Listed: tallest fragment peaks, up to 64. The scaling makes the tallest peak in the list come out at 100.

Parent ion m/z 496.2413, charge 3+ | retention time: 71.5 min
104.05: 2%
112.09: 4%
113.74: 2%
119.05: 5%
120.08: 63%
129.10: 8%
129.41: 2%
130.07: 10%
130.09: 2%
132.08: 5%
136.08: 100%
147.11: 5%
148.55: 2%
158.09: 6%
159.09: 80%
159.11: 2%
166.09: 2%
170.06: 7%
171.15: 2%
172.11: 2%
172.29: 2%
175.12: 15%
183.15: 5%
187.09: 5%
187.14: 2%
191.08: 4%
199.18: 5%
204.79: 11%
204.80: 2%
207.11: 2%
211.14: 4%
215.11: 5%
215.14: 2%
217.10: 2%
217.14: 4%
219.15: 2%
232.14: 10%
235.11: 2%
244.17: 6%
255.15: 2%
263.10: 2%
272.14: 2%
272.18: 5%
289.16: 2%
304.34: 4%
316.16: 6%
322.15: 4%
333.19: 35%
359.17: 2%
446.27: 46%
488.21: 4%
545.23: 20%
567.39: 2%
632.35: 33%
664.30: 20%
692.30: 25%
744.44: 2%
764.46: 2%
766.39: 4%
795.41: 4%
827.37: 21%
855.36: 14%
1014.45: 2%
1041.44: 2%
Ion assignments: 175.12 (y1 +R), 232.14 (y2 +G), 333.19 (y3 +T), 446.27 (y4 +I), 632.35 (y5 +W), 795.41 (y6 +Y), 272.14 (b2 +RD), 359.17 (b3 +S), 488.21 (b4 +E), 545.23 (b5 +G), 692.30 (b6 +F), 855.36 (b7 +Y), 1041.44 (b8 +W), 158.09 (y1-NH3), 215.11 (y2-NH3), 316.16 (y3-NH3), 664.30 (a6), 827.37 (a7), 187.14 (int IT-CO), 215.14 (int IT), 112.09 (immonium R-NH3), 120.08 (immonium F), 136.08 (immonium Y), 159.09 (immonium W)
Possible identities:
1) RDSEGFYWITGR | 99%
Formula: C67H95N19O20
Monoisotopic mass: 1485.7001 Da
Precursor mass error: +1.3 ppm
Matched intensity: 78%

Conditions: Protease used: trypsin. Acquisition was done on Q Exactive.